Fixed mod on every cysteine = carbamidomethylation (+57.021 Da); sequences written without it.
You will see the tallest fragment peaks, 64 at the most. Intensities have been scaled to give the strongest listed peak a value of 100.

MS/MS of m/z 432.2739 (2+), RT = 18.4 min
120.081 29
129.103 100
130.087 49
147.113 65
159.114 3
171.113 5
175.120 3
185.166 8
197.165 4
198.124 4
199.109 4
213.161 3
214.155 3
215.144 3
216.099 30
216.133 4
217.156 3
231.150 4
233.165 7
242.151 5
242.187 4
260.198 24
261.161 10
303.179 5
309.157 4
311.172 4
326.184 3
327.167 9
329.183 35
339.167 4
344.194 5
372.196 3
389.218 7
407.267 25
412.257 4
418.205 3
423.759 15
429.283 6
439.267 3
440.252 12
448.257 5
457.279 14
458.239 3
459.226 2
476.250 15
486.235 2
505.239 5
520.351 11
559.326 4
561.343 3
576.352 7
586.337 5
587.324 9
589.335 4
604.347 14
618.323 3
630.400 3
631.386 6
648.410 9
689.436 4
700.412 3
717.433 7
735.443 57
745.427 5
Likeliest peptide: KSQLFIK [medium] or KSQFLIK [very low]
Two adjacent residues could be the other way round.
Measured neutral mass: 862.533 Da
Peak assignments (first sequence): 120.081 is immonium F | 129.103 is y1-H2O | 130.087 is y1-NH3 | 147.113 is y1 | 198.124 is b2-H2O | 199.109 is b2-NH3 | 214.155 is int. QL-CO | 216.099 is int. SQ | 216.133 is b2 | 233.165 is int. LF-CO | 242.151 is int. QL | 242.187 is y2-H2O | 260.198 is y2 | 261.161 is int. LF | 311.172 is int. SQL-H2O | 326.184 is b3-H2O | 327.167 is b3-NH3 | 329.183 is int. SQL | 344.194 is b3 | 389.218 is int. QLF | 407.267 is y3 | 423.759 is precursor-NH3 2+ | 429.283 is a4 | 439.267 is b4-H2O | 440.252 is b4-NH3 | 457.279 is b4 | 476.250 is int. SQLF | 520.351 is y4 | 576.352 is a5 | 586.337 is b5-H2O | 587.324 is b5-NH3 | 604.347 is b5 | 631.386 is y5-NH3 | 648.410 is y5 | 689.436 is a6 | 700.412 is b6-NH3 | 717.433 is b6 | 735.443 is y6

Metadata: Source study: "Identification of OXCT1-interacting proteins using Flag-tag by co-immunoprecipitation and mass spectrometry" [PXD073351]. The sample was prepared from Homo sapiens. Flag immunoprecipitation from Huh7 cells, Flag peptide elution, SDS-PAGE with Coomassie staining, band excision, TCEP reduction, iodoacetamide alkylation, in-gel trypsin digestion; LC-MS/MS on Q Exactive HF-X. Recorded for this sample: strain: Huh7; material: cells; extract: Flag immunoprecipitate, in-gel trypsin digest. Digest: trypsin. Spectra from Q Exactive HF-X, fragmentation method HCD.